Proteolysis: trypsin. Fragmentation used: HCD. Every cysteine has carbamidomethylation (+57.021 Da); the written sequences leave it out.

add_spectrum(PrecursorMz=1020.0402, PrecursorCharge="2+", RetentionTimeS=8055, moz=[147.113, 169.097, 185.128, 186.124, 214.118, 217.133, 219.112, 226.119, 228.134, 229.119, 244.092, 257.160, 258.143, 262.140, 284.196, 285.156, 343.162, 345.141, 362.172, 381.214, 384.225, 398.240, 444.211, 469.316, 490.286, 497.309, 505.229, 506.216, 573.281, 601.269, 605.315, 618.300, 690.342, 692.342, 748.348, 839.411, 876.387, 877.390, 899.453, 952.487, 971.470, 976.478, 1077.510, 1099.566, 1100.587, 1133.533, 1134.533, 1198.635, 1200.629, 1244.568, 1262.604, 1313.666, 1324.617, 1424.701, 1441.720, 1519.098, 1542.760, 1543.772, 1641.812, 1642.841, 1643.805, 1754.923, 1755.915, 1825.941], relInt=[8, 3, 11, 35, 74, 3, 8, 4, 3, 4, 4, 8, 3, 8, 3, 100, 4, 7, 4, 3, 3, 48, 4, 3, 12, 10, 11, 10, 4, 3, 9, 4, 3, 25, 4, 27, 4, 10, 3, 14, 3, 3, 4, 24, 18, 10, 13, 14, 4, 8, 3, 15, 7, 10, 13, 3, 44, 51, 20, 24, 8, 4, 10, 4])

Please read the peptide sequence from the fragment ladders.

Precursor at m/z 1020.0402 and 2+, hence neutral mass 2038.066 Da.

y ladder, read from the C-terminal end, beginning with water plus a proton (19.018):
y1 147.113: +128.095 = K
y? 490.286: +343.173 = a gap of unknown composition
y? 605.315: +115.029 = D
y? 692.342: +87.027 = S
y? 839.411: +147.069 = F
y? 952.487: +113.076 = L/I
y? 1099.566: +147.079 = F
y? 1198.635: +99.069 = V
y? 1313.666: +115.031 = D
y? 1441.720: +128.054 = Q
y? 1542.760: +101.040 = T
y? 1754.923: +212.163 = a gap (could be L/I + V, in either order)
y? 1825.941: +71.018 = A
What is left from the last y ion to MH+: 213.13 = a gap (could be G + R, in either order)

b ladder from the N-terminus, baseline proton = 1.007:
b2 214.118: +213.111 = a gap (could be G + R, or N + V, in either order)
b3 285.156: +71.038 = A
b4 398.240: +113.084 = L/I
b5 497.309: +99.069 = V

Partial sequence: (213.111 Da)ALVTQDVFLFSD(343.173 Da)K. L stands for leucine or isoleucine, which have the same mass.

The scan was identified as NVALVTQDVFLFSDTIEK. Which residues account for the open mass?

The gap of 213.111 is NV, calculated 213.111.
The gap of 343.173 is TIE, calculated 343.174.
The peptide's calculated mass is 2038.062 Da.

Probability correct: 99%
Annotated peaks:
y1 147.113
int AL 185.128
a2 186.124
b2 214.118
int QD 244.092
a3 257.160
y2-H2O 258.143
int VAL 284.196
b3 285.156
int QDV 343.162
int TQD 345.141
int DVF 362.172
b4-NH3 381.214
b4 398.240
int VTQD 444.211
a5 469.316
y4 490.286
b5 497.309
y5 605.315
y6 692.342
y7 839.411
y8 952.487
y9 1099.566
y10 1198.635
y11 1313.666
y12-NH3 1424.701
y12 1441.720
y13 1542.760
y13 13C 1543.772
y15 1754.923
y16 1825.941